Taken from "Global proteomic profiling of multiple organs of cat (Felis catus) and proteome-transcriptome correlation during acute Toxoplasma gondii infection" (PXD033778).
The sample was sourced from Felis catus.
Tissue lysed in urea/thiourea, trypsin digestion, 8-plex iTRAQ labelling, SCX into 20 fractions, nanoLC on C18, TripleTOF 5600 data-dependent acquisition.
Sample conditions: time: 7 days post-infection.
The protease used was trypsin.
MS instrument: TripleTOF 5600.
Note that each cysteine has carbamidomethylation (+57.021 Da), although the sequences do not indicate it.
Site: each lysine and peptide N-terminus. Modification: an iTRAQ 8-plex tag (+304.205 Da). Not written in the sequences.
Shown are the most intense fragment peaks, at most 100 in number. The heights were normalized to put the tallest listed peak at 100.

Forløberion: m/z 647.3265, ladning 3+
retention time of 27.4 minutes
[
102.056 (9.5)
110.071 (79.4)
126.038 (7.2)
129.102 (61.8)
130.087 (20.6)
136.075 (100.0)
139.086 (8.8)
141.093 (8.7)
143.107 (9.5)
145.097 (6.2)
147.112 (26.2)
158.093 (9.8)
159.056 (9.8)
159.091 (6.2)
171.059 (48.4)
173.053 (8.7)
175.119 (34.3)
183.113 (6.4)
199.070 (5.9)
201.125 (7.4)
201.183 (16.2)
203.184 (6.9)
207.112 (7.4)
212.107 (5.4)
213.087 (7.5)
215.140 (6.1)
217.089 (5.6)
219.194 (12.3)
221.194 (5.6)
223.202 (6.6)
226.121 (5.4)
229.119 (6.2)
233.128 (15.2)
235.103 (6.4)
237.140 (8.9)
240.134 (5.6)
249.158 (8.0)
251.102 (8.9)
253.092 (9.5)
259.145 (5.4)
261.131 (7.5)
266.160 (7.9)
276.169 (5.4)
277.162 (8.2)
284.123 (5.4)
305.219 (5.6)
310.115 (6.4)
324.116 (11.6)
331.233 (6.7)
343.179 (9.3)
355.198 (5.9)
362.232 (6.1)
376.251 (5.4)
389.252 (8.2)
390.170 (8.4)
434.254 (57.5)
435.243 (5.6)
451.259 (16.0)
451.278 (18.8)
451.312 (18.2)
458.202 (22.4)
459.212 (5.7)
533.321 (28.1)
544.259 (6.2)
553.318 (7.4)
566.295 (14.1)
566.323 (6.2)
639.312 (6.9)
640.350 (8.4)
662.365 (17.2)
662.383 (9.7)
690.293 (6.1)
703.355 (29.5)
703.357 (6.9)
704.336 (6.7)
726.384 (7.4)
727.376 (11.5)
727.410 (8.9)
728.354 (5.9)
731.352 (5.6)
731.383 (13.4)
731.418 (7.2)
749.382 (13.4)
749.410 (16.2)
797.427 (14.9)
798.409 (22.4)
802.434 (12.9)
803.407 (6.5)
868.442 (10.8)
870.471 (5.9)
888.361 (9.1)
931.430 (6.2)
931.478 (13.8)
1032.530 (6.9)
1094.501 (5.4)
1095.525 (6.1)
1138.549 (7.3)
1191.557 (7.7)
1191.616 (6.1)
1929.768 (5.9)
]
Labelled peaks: 136.08 immonium Y; 110.07 immonium H; 434.25 b1; 175.12 y1; 703.36 y5; 533.32 b2; 662.37 b3; 749.41 b4; 451.26 y3; 566.30 y4; 931.48 y7; 731.38 b4-H2O; 802.43 y6; 158.09 y1-NH3; 102.06 immonium E; 343.18 y5-H2O²⁺; 1191.56 y9; 1138.55 b7; 704.34 y11²⁺
Top candidate: EVESPYEVHDYIR (prob. 0.99)
Mass error: -2.7 ppm | Matched intensity: 38% | Bonds covered: 10 of 12 | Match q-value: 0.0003 | Protein's organism: Felis catus